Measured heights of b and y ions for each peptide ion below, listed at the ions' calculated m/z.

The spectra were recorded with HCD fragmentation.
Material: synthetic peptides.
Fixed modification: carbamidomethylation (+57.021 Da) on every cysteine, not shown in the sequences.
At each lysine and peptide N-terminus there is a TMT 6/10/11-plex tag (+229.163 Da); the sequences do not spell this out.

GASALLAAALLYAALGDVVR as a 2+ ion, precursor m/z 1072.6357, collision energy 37
175.119 ... 430 "y1"
274.187 ... 50 "y2"
287.192 ... 200 "b1"
358.229 ... 230 "b2"
373.256 ... 660 "y3"
445.261 ... 440 "b3"
516.298 ... 860 "b4"
545.304 ... 120 "y5"
629.382 ... 1000 "b5"
658.388 ... 90 "y6"
729.425 ... 120 "y7"
742.466 ... 630 "b6"
800.462 ... 160 "y8"
813.503 ... 470 "b7"
884.540 ... 380 "b8"
955.577 ... 390 "b9"
963.526 ... 200 "y9"
1068.661 ... 240 "b10"
1076.610 ... 170 "y10"
1181.745 ... 100 "b11"
1189.694 ... 150 "y11"
1260.731 ... 210 "y12"
1331.768 ... 220 "y13"
1402.805 ... 290 "y14"
1515.889 ... 180 "y15"

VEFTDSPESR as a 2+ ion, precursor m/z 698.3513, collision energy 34
175.119 ... 150 "y1"
262.151 ... 530 "y2"
329.239 ... 200 "b1"
458.281 ... 200 "b2"
488.246 ... 70 "y4"
575.278 ... 1000 "y5"
605.350 ... 70 "b3"
690.305 ... 40 "y6"
706.397 ... 60 "b4"
791.353 ... 40 "y7"
821.424 ... 700 "b5"
908.456 ... 150 "b6"
938.421 ... 90 "y8"
1067.464 ... 100 "y9"
1134.552 ... 120 "b8"
1221.584 ... 30 "b9"

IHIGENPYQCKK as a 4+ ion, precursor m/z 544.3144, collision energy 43
240.660 ... 150 "b2++"
297.202 ... 30 "b3++"
325.713 ... 130 "b4++"
343.254 ... 570 "b1"
367.270 ... 60 "y2++"
376.276 ... 150 "y1"
390.234 ... 100 "b5++"
427.918 ... 10 "y6+++"
447.286 ... 130 "y3++"
480.313 ... 1000 "b2"
495.782 ... 10 "b7++"
511.315 ... 320 "y4++"
592.847 ... 220 "y5++"
641.373 ... 270 "y6++"
650.419 ... 50 "b4"
698.395 ... 30 "y7++"
733.534 ... 20 "y2"
779.461 ... 40 "b5"
791.427 ... 10 "y9++"
893.504 ... 60 "b6"
1021.623 ... 20 "y4"

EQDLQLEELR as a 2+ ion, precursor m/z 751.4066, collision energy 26
175.119 ... 400 "y1"
288.203 ... 867 "y2"
359.213 ... 267 "b1"
417.246 ... 200 "y3"
487.271 ... 133 "b2"
602.298 ... 1000 "b3"
715.382 ... 200 "b4"
787.431 ... 67 "y6"
843.441 ... 400 "b5"
900.515 ... 867 "y7"
956.525 ... 200 "b6"
1015.542 ... 67 "y8"
1085.568 ... 333 "b7"
1143.600 ... 200 "y9"
1214.610 ... 667 "b8"
1327.694 ... 200 "b9"

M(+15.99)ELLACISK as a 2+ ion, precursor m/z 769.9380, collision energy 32
376.276 ... 580 "y1"
377.206 ... 220 "b1"
463.308 ... 690 "y2"
506.248 ... 300 "b2"
576.392 ... 300 "y3"
619.332 ... 320 "b3"
732.416 ... 390 "b4"
736.422 ... 700 "y4"
803.453 ... 200 "b5"
807.460 ... 1000 "y5"
920.544 ... 570 "y6"
963.484 ... 100 "b6"
1033.628 ... 330 "y7"
1076.568 ... 70 "b7"
1162.670 ... 360 "y8"